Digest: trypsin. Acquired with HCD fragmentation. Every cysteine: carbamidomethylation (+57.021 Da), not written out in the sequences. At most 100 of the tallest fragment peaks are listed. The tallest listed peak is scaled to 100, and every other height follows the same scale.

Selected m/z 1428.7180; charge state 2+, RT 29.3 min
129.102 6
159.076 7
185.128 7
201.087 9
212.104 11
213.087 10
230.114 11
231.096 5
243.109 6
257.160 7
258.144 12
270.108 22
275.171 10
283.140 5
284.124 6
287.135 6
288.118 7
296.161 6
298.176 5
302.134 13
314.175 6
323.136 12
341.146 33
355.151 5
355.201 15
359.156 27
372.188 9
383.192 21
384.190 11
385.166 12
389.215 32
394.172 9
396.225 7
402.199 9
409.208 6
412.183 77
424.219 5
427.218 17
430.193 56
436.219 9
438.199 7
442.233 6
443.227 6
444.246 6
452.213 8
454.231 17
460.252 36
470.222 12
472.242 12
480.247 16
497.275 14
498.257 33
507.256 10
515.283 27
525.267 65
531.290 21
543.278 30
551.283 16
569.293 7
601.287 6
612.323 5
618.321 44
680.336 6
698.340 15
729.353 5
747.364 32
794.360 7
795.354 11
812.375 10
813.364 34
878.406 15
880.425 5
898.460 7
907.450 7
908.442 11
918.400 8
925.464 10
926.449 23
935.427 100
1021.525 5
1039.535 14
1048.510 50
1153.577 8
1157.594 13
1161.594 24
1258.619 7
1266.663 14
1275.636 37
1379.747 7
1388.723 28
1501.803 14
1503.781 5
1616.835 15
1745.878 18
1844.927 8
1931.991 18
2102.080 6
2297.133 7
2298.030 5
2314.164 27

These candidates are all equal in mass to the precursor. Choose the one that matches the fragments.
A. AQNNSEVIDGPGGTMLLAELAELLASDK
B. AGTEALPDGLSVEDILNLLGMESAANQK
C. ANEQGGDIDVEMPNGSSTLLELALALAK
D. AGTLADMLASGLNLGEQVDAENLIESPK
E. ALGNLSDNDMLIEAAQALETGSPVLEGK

B
The b and y ion matches total 0 for A, 25 for B, 0 for C, 1 for D and 1 for E.

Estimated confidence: 99%
Peak identities: 129.102 y1-H2O; 159.076 int. GT; 185.128 int. AL; 201.087 int. EA; 212.104 b3-H2O; 213.087 int. PD; 230.114 b3; 231.096 int. TE; 243.109 int. NQ; 257.160 y2-H2O; 258.144 y2-NH3; 270.108 int. PDG; 275.171 y2; 284.124 int. TEA-H2O; 288.118 int. GTE; 302.134 int. TEA; 341.146 b4-H2O; 359.156 b4; 372.188 y3-NH3; 383.192 int. LPDG; 389.215 y3; 402.199 a5; 412.183 b5-H2O; 430.193 b5; 443.227 y4-NH3; 460.252 y4; 470.222 int. PDGLS; 515.283 a6; 525.267 b6-H2O; 531.290 y5; 543.278 b6; 569.293 int. PDGLSV; 618.321 y6; 729.353 y7-H2O; 747.364 y7; 812.375 b9; 878.406 y8; 907.450 b10-H2O; 918.400 y9-NH3; 925.464 b10; 935.427 y9; 1048.510 y10; 1157.594 y22++; 1161.594 y11; 1258.619 y12-NH3; 1275.636 y12; 1388.723 y13; 1501.803 y14; 1616.835 y15; 1745.878 y16; 1931.991 y18; 2102.080 y20; 2297.133 y22-NH3; 2314.164 y22